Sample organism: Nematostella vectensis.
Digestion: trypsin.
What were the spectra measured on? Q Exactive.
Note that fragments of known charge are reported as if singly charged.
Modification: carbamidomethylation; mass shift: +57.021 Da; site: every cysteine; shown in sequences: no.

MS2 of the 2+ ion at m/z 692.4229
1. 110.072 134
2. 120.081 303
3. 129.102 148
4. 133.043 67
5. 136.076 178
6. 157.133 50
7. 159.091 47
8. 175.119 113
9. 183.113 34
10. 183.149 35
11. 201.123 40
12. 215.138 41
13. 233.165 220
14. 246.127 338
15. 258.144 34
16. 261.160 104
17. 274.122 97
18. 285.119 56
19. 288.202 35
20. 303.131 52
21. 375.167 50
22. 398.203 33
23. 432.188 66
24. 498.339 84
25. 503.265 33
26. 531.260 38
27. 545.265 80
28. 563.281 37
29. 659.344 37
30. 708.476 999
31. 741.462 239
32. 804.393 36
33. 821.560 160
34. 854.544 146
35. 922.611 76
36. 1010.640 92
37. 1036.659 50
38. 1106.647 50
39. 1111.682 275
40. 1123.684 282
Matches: {"IFSNTLPLPLIR": 0.99}
Molecular formula: C66H110N16O16; Theoretical neutral mass: 1382.8286 Da; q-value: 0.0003; Protein match: Bactericidal permeability-increasing protein (NEMVEDRAFT_v1g239167, A7RLN8); Measured neutral mass: 1382.831 Da
Explained peaks: 708.476 (y6), 120.081 (imm(F)), 1123.684 (y10), 233.165 (a2), 821.560 (y7), 175.119 (y1), 261.160 (b2), 498.339 (y4), 922.611 (y8), 285.119 (internal SNT-H2O), 303.131 (internal SNT), 1106.647 (y10-NH3), 1036.659 (y9), 215.138 (internal TL), 659.344 (b6-NH3), 563.281 (b5), 288.202 (y2)